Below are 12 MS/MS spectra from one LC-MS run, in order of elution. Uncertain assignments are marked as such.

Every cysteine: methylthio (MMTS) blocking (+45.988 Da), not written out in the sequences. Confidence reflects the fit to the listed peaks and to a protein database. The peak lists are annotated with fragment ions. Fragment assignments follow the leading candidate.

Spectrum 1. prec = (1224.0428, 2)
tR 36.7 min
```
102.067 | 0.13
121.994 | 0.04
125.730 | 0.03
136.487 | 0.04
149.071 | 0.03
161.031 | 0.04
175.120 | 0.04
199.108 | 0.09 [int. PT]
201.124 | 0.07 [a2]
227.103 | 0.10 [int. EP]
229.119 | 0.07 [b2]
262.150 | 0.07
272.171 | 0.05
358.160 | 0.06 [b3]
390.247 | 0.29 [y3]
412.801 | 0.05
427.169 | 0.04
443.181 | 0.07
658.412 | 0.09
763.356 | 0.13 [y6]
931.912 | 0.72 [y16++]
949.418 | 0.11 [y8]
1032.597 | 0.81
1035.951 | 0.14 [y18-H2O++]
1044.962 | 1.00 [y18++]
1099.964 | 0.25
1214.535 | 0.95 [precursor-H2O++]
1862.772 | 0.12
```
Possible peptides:
#1 EVEPEPTEDKDVEADEEDSRK with an M+1 precursor: 0.90
Molecular formula: C99H156N26O46

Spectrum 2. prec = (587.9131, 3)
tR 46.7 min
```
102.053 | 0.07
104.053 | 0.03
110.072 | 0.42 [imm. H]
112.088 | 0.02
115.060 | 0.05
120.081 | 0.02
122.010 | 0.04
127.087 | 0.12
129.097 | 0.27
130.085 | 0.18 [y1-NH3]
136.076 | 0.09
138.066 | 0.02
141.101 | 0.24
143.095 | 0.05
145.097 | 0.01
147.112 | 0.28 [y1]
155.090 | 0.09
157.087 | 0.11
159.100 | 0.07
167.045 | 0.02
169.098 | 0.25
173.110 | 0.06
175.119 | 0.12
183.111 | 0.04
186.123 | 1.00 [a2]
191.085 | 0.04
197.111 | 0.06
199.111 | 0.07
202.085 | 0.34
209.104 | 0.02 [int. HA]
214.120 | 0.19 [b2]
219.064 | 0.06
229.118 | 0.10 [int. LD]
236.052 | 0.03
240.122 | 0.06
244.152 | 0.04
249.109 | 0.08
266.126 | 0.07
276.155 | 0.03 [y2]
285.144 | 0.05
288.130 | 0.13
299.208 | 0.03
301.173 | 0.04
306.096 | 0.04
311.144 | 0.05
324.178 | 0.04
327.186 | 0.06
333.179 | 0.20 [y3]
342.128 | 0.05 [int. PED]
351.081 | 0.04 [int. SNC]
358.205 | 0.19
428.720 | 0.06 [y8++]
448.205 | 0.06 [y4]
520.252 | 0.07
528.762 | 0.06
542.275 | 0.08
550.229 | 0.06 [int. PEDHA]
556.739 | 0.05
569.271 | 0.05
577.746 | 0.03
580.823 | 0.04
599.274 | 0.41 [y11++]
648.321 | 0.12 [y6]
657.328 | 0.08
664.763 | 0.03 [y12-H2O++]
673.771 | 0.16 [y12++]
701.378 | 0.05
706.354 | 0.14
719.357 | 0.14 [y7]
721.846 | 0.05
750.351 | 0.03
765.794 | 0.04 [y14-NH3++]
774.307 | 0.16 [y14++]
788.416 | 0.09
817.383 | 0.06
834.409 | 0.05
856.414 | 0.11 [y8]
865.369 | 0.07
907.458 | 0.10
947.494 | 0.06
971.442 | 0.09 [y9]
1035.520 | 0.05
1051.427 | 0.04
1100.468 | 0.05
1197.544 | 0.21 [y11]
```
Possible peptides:
#1 NVSNCPEDHASLDGEK with an M+1 precursor: 0.99
Molecular formula: C69H109N21O29S2

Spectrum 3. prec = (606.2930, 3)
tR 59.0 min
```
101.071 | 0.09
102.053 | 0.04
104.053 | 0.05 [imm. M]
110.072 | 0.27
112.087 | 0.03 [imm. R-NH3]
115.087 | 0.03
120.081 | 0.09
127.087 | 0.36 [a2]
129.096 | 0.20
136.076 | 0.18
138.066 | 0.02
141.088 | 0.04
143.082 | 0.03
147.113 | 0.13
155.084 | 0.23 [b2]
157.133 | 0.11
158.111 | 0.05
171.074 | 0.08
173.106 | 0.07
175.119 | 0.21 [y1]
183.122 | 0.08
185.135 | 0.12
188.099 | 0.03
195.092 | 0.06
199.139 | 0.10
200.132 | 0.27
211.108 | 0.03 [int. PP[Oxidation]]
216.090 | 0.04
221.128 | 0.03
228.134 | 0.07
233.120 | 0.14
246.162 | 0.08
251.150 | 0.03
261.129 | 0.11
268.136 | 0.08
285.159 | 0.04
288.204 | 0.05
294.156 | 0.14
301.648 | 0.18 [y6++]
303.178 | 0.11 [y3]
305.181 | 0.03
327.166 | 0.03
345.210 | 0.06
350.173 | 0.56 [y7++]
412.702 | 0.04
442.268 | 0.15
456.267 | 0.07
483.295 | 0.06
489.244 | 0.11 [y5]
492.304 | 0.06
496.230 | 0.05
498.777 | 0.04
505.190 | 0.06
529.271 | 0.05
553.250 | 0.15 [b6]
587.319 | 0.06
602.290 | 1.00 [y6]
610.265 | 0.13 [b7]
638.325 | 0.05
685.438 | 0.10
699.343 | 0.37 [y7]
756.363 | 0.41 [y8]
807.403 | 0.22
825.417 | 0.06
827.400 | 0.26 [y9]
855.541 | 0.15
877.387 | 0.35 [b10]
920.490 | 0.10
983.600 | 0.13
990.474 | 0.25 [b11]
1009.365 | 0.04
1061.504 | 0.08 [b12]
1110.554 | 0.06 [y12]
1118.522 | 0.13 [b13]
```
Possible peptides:
#1 GPP[Oxidation]GPMGPP[Oxidation]GLAGPP[Oxidation]GEAGR: 0.60
#2 GPPGPM[Oxidation]GPP[Oxidation]GLAGPP[Oxidation]GEAGR: 0.10
Localization is not certain.

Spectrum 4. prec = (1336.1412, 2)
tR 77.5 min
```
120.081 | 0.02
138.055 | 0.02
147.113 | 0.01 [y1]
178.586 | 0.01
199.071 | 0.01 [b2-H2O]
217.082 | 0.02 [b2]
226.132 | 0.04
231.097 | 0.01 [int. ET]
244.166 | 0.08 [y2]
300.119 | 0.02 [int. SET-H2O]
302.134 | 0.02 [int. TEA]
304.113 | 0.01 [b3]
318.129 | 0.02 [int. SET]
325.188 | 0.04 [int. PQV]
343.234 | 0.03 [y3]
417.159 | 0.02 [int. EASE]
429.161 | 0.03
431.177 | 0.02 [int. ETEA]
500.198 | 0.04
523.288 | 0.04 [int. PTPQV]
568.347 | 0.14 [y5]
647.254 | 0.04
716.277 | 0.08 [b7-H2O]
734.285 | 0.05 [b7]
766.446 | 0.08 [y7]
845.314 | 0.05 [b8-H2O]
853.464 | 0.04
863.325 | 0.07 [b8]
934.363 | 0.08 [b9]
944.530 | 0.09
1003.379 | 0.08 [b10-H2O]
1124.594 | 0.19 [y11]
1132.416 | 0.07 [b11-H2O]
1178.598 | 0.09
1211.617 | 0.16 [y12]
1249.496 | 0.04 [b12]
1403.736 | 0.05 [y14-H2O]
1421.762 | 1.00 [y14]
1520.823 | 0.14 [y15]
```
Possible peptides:
#1 SESETEAEASEVPISPSSSPTPQVPK with an M+1 precursor: 0.99
Molecular formula: C112H180N28O47

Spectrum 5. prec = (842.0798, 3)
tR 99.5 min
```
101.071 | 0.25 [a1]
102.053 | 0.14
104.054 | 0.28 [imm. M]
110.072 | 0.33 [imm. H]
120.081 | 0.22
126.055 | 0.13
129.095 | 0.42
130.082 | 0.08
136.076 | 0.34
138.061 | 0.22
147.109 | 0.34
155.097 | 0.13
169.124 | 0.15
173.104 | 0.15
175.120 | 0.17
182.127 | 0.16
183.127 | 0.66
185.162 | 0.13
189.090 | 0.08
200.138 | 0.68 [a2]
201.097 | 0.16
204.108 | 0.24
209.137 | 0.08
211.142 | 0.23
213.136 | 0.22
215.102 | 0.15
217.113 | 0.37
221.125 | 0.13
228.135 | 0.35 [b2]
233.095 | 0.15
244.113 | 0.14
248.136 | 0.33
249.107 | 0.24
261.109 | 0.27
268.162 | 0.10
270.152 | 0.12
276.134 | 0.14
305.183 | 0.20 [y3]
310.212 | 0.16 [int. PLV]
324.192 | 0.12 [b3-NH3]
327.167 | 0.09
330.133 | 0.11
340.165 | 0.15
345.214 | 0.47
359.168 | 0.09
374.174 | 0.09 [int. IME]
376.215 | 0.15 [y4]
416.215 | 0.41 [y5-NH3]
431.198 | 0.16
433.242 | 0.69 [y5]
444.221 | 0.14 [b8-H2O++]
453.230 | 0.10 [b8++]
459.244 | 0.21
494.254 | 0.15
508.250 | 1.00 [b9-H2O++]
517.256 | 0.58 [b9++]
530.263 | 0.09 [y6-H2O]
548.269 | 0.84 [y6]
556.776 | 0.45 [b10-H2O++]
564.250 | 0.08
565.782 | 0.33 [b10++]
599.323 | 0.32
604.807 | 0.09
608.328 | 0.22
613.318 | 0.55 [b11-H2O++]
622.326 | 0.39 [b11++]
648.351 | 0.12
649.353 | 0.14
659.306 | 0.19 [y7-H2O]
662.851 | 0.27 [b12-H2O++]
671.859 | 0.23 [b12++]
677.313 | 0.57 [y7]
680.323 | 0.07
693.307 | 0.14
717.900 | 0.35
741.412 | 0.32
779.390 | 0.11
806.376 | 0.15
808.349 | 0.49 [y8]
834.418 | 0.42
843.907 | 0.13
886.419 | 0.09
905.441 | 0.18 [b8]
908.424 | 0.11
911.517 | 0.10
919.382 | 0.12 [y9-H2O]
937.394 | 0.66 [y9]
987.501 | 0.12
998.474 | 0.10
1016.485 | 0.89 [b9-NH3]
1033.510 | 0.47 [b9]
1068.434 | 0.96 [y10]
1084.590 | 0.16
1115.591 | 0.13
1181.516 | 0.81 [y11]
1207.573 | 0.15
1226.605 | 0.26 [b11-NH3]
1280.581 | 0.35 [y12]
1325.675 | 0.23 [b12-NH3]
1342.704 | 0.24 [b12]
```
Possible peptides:
#1 QVIESHPNQPLVIMEMEN[Deamidated]GASAK with an M+1 precursor: 0.85
Molecular formula: C107H175N29O37S2

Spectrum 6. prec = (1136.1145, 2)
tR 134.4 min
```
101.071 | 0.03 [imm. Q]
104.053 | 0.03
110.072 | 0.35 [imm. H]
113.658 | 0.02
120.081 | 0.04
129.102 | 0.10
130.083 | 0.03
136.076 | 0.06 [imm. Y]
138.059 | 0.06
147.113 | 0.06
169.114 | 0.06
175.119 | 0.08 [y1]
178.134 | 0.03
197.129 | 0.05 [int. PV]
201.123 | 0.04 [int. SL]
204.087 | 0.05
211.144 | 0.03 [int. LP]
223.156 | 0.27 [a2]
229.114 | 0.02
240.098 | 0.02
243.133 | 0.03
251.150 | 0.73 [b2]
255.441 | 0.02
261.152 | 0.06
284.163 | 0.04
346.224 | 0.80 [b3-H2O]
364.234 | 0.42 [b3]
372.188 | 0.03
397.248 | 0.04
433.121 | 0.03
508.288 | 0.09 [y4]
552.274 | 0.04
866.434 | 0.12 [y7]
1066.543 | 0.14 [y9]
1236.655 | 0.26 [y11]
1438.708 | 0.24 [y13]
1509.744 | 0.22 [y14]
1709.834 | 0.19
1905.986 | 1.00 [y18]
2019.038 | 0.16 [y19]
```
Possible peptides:
#1 HLLPVSLASDAVTVTQEGIYR with an M+2 precursor: 0.90
Molecular formula: C101H165N27O32

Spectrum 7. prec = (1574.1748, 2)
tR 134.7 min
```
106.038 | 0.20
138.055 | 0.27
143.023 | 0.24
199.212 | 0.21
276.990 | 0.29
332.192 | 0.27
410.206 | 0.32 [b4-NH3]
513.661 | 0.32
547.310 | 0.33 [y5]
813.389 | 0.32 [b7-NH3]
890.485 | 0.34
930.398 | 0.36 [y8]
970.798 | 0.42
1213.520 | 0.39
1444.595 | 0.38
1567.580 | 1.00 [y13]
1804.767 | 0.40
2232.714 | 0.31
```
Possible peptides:
#1 QLQGQQFYNVDEKPFCEDCYAGTLEK with an M+2 precursor: 0.55

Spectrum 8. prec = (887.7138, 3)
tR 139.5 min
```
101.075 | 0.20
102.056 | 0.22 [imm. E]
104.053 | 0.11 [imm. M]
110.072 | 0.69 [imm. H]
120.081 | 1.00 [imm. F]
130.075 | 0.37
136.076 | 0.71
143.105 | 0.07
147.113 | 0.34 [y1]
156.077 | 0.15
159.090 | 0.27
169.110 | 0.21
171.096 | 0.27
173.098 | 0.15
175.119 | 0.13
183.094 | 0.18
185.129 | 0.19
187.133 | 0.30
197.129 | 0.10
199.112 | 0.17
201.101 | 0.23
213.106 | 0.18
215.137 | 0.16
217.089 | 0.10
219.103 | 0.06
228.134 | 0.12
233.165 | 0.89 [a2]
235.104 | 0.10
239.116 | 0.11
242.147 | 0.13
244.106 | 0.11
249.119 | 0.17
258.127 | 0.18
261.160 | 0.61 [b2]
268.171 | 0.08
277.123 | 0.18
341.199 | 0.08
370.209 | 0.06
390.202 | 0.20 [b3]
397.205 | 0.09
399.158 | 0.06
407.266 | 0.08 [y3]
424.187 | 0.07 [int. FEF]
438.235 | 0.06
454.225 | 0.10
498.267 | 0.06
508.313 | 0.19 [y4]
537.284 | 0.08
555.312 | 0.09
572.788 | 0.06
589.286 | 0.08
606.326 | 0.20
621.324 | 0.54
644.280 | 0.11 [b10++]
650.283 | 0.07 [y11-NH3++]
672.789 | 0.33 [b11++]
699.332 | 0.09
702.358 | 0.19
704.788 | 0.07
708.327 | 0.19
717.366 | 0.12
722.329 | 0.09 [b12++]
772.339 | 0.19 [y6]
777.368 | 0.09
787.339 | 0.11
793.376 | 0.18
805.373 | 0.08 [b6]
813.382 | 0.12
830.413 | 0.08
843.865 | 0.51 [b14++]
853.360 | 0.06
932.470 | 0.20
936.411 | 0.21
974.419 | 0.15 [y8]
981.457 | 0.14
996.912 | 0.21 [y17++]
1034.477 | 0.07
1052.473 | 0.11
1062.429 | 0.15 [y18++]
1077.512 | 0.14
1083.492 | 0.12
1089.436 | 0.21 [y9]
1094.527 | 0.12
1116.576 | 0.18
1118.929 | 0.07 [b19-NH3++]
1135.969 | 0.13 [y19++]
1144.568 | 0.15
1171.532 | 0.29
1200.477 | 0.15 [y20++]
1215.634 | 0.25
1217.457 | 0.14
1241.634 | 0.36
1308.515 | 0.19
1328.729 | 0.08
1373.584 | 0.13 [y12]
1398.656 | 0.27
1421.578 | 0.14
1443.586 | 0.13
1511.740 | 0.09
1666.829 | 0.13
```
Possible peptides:
#1 LFEFMHETHDGVQDMACDTFIK with an M+1 precursor: 0.99
Molecular formula: C116H170N28O36S4

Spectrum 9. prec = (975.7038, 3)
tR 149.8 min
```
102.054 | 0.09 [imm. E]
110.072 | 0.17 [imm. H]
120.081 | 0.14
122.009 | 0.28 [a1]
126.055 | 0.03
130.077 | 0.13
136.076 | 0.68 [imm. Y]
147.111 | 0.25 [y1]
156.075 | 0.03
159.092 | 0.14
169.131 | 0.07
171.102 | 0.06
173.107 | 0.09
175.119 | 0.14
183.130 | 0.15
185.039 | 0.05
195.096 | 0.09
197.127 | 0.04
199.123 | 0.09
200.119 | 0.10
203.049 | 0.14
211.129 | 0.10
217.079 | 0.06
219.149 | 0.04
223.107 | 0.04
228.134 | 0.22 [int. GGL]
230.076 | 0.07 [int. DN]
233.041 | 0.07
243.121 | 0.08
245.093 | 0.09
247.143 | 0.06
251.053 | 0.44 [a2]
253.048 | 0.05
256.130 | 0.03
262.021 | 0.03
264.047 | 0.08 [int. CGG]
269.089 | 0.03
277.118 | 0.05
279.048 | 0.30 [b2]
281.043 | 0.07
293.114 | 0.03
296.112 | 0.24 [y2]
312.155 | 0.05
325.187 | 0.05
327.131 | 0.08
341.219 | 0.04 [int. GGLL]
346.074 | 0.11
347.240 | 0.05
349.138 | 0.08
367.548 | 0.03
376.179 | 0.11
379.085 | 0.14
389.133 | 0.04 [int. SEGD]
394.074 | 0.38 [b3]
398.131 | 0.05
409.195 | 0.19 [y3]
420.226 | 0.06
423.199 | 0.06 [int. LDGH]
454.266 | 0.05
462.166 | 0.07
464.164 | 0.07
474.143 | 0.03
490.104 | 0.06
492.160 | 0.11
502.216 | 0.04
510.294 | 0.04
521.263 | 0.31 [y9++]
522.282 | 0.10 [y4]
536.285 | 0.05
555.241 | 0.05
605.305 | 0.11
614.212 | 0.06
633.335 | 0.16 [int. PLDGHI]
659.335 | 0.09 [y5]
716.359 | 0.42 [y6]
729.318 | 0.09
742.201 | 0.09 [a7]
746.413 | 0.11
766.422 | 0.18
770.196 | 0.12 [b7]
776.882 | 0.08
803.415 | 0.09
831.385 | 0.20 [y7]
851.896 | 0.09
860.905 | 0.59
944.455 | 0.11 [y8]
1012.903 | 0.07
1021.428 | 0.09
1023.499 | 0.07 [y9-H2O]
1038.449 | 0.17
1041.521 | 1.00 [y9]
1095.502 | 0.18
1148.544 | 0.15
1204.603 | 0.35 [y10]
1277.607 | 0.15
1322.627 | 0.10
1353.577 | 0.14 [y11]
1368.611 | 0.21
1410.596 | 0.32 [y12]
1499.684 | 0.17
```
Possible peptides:
#1 CEDCGGLLSEGDNQGCYPLDGHILCK with an M+2 precursor: 0.45
#2 CEDCGGLLSEGDN[Deamidated]QGCYPLDGHILCK with an M+1 precursor: 0.45
#3 CEDCGGLLSEGDNQ[Deamidated]GCYPLDGHILCK with an M+1 precursor: 0.10
Deamidation and a 13C precursor both add about 1 Da.

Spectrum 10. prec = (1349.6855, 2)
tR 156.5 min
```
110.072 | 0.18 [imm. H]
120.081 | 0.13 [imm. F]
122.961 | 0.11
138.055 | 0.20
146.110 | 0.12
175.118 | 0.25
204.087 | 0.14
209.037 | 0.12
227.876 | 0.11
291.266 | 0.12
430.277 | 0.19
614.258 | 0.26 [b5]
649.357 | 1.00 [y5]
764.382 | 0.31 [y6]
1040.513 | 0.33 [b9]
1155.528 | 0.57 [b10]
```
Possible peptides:
#1 DFVDHIDVVDPVDGVVLVDPEYLK with an M+1 precursor: 0.60

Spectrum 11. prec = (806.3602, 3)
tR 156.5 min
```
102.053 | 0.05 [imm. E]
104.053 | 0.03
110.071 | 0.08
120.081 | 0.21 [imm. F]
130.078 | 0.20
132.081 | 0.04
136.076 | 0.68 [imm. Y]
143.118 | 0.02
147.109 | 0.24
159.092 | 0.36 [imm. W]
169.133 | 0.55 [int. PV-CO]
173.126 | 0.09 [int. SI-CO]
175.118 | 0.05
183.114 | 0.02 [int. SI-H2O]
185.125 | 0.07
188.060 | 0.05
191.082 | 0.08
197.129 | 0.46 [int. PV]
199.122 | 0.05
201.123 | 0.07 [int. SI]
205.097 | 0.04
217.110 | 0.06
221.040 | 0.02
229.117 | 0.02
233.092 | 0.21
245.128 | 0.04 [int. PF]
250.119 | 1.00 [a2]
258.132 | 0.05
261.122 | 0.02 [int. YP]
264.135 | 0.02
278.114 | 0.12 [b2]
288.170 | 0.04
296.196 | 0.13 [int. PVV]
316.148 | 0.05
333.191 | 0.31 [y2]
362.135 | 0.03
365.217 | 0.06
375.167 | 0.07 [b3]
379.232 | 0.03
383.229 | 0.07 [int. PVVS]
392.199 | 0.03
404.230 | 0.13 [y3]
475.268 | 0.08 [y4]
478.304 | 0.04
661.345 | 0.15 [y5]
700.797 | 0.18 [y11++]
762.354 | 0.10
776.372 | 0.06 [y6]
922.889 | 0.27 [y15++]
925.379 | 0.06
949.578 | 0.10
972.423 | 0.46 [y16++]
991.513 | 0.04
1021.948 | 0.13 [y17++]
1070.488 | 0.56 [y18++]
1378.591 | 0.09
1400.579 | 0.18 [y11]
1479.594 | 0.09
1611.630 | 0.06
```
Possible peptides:
#1 NYPVVSIEDPFDQDDWAAWK with a sodium ion in place of a proton (+21.982 Da); the site is not settled: 0.90

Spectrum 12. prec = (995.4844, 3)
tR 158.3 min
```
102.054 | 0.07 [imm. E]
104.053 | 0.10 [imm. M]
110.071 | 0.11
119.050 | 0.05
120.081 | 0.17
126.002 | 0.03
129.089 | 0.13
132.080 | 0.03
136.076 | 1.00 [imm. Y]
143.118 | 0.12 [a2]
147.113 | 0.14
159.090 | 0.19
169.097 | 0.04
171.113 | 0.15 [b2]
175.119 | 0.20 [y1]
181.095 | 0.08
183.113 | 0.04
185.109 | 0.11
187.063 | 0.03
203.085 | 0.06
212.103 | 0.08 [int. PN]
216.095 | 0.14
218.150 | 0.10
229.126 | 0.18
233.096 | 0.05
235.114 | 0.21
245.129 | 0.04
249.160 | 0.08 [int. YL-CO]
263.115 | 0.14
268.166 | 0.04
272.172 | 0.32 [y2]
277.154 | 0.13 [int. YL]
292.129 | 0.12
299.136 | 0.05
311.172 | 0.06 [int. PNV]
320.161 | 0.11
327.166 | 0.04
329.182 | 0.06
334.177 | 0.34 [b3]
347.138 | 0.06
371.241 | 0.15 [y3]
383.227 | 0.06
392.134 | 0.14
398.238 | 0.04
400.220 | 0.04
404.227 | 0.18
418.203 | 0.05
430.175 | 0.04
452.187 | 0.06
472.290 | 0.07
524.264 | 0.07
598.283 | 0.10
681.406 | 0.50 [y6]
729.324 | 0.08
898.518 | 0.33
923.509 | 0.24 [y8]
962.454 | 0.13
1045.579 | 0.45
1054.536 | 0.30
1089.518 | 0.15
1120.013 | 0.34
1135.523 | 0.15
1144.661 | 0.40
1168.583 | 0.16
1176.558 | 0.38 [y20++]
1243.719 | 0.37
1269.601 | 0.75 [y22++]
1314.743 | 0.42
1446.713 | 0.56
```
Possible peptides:
#1 AVYLGELSNDQDVVEYIMNQPNVVPR + a sodium ion in place of a proton (+21.982 Da) (site open): 0.40

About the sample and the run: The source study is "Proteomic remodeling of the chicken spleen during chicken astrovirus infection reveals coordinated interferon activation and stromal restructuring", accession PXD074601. The sample derives from Gallus gallus. The study asks how chicken astrovirus infection, linked to white chick syndrome, changes the spleen proteome. Twenty-one-day-old specific-pathogen-free White Leghorn chickens were orally infected with the virus or given PBS, and spleens taken 4 days later were compared by label-free quantitative proteomics and integrated with earlier RNA-seq data. The enzyme used for digestion was trypsin. Mass spectrometer: Q Exactive.